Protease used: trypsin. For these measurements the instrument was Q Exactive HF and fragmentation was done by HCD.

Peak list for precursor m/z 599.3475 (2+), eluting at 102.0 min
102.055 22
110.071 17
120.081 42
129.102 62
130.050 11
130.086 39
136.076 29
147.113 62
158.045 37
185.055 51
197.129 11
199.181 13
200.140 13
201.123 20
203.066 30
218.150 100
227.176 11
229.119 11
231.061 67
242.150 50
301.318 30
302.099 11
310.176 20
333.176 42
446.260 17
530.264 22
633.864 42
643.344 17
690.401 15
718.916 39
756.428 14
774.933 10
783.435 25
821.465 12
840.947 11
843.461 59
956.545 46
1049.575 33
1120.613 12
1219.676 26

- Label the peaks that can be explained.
  129.102 y1-H2O; 130.086 y1-NH3; 136.076 immonium Y; 147.113 y1; 242.150 b3; 310.176 y2; 530.264 y4; 643.344 y5; 756.428 y6; 843.461 y7; 956.545 y8

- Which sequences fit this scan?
  GAILSLLGYYK [almost certain]

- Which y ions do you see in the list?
  y1, y2, y4, y5, y6, y7 and y8.